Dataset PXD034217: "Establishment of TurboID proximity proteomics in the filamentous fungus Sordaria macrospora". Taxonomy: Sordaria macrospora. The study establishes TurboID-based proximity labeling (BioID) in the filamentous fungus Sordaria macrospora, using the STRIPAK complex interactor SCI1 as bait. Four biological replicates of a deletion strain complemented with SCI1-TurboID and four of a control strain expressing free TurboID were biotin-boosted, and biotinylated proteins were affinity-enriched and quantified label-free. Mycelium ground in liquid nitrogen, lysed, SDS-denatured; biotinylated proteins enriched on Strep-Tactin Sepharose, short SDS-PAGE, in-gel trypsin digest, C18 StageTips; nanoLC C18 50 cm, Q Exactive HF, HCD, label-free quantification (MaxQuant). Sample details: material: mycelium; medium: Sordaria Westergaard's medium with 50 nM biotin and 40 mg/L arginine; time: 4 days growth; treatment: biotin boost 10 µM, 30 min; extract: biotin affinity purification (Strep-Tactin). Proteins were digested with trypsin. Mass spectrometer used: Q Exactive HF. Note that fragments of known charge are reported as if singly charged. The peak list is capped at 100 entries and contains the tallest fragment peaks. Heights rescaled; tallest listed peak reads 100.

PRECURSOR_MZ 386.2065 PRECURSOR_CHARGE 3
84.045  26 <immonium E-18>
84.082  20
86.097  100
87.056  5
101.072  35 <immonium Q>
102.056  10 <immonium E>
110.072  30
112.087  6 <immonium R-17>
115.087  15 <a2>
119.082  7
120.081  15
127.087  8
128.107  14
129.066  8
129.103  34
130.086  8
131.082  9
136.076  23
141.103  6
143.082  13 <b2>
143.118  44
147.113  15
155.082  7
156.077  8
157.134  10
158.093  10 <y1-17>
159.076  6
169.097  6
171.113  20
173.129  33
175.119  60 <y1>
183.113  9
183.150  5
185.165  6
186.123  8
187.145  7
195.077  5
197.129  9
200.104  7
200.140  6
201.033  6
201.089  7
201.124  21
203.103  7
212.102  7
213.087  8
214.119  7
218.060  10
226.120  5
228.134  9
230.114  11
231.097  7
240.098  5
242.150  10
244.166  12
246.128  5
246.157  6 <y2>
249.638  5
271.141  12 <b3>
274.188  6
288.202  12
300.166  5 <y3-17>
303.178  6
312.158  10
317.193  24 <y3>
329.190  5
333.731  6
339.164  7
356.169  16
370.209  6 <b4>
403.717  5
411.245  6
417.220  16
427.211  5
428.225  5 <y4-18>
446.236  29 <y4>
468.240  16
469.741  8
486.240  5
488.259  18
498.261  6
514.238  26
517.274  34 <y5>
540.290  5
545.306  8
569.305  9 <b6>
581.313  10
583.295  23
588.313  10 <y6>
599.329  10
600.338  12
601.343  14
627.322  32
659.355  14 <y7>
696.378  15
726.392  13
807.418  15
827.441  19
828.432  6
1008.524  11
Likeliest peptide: AAQVQAAAEAAR
Chance of being right: 0.99
Matched intensity: 24%
Backbone bonds with an ion: 10 of 11
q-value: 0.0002
Taxon: Sordaria macrospora
Order not fixed by the main ion series: none